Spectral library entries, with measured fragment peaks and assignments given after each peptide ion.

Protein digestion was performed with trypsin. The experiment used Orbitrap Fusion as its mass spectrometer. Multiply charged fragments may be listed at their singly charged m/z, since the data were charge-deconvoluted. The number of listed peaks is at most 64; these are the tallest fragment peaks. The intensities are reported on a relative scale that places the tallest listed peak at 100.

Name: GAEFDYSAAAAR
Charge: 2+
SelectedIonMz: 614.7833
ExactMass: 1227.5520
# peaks
• 100.11 <3>
• 101.07 <64> = a2
• 102.06 <53> = imm(E)
• 110.07 <3>
• 120.08 <32> = imm(F)
• 123.99 <3>
• 129.07 <89> = b2
• 129.10 <13>
• 130.05 <4>
• 130.09 <5>
• 136.08 <39> = imm(Y)
• 141.10 <4>
• 144.05 <20>
• 147.11 <7>
• 173.09 <4> = int(AE-CO)
• 173.13 <5>
• 175.12 <25> = y1
• 176.02 <2>
• 178.05 <10>
• 199.18 <3>
• 201.09 <7> = int(AE)
• 201.12 <2>
• 210.03 <45>
• 213.09 <2>
• 218.03 <4>
• 220.74 <5>
• 226.12 <4>
• 229.13 <3> = y2-NH3
• 230.11 <9> = a3
• 231.11 <15>
• 235.06 <52>
• 235.11 <6> = int(FD-CO)
• 246.16 <9> = y2
• 247.11 <3>
• 249.12 <15> = int(EF-CO)
• 251.10 <5> = int(YS)
• 258.11 <57> = b3
• 263.10 <8> = int(FD)
• 277.12 <6> = int(EF)
• 292.13 <3>
• 300.17 <3> = y3-NH3
• 301.06 <2>
• 317.19 <12> = y3
• 355.07 <4>
• 356.07 <4>
• 357.07 <30>
• 374.14 <12> = int(EFD-H2O)
• 377.18 <4>
• 388.23 <26> = y4
• 392.14 <3> = int(EFD)
• 459.27 <32> = y5
• 486.25 <4>
• 534.78 <3>
• 546.30 <83> = y6
• 598.28 <3>
• 709.36 <98> = y7
• 824.39 <100> = y8
• 874.44 <3>
• 971.46 <65> = y9
• 973.45 <5>
• 1068.54 <4>
• 1082.49 <5> = y10-H2O
• 1100.49 <4> = y10
• 1101.48 <3>
Assignment confidence: secure, 99%

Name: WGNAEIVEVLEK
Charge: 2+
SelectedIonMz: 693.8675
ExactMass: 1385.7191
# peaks
• 110.07 <5>
• 120.08 <11>
• 129.10 <12> = y1-H2O
• 130.07 <27>
• 130.09 <8> = y1-NH3
• 132.08 <14>
• 147.11 <16> = y1
• 155.08 <6>
• 158.09 <5> = int(NA-CO)
• 159.09 <100> = imm(W)
• 159.11 <13>
• 170.06 <25>
• 183.11 <9>
• 186.09 <6> = int(NA)
• 200.14 <5>
• 202.08 <4>
• 211.11 <5> = int(VE-H2O)
• 213.16 <4> = int(IV)
• 218.15 <5>
• 226.12 <6>
• 227.08 <14>
• 228.13 <13>
• 229.12 <4> = int(VE)
• 243.14 <4> = int(EI)
• 244.11 <17> = b2
• 258.14 <17> = y2-H2O
• 272.16 <6>
• 273.12 <6>
• 276.16 <10> = y2
• 289.19 <8>
• 297.16 <6>
• 324.10 <8>
• 328.19 <6> = int(VEV)
• 341.12 <12> = b3-NH3
• 341.18 <5>
• 342.20 <8> = int(EIV)
• 354.18 <7>
• 358.15 <19> = b3
• 389.24 <19> = y3
• 402.27 <7>
• 412.16 <10> = b4-NH3
• 441.27 <8> = int(IVEV)
• 471.24 <8>
• 488.31 <14> = y4
• 496.18 <7>
• 513.21 <9>
• 524.18 <4>
• 541.20 <12> = b5-NH3
• 617.35 <18> = y5
• 638.39 <5>
• 716.42 <30> = y6
• 829.51 <26> = y7
• 832.43 <13>
• 903.47 <5>
• 946.45 <8>
• 958.55 <18> = y8
• 1016.54 <7>
• 1029.59 <8> = y9
• 1093.63 <5>
• 1143.63 <5> = y10
• 1200.64 <14> = y11
• 1201.63 <5>
• 1446.79 <25>
• 1593.85 <5>
Assignment confidence: secure, 99%